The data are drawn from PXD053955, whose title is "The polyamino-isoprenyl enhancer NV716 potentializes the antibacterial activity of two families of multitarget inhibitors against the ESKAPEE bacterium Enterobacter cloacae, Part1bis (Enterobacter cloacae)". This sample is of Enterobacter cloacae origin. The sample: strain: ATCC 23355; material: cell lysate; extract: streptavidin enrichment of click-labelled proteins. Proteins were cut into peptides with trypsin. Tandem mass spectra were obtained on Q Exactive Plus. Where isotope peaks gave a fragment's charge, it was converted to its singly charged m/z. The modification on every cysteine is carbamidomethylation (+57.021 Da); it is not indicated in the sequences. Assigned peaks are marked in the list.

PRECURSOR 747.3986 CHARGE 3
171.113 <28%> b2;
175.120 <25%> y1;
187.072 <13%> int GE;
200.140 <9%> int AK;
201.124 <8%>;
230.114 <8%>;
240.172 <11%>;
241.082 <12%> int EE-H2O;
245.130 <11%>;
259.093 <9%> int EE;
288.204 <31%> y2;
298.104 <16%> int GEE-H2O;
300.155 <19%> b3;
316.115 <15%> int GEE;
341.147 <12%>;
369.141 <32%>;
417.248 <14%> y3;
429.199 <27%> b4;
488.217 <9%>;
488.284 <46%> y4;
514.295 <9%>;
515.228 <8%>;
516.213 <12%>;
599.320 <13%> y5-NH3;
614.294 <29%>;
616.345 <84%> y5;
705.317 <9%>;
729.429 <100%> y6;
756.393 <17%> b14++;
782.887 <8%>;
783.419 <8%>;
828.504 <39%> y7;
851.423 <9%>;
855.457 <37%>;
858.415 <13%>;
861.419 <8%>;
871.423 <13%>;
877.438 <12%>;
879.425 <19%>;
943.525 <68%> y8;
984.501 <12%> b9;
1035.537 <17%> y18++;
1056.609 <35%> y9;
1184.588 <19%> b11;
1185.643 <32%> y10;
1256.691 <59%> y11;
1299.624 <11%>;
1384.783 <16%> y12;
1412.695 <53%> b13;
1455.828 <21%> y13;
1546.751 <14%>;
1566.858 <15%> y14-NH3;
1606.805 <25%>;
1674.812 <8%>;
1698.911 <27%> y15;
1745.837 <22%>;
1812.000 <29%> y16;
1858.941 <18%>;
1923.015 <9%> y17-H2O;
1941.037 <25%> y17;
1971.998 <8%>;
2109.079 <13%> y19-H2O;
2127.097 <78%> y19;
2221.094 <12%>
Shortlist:
1. LGEELDQAKAELDVLQAEIR, 0.99
Modifications: none
Cleavages seen: 18 of 19
Protein: Serine--tRNA ligase (serS, A0A7H8UIK7)
Position in protein: 78-97
Species: Enterobacter cloacae
Measured neutral mass: 2239.174 Da
Residues whose order the peaks leave open: D6-Q7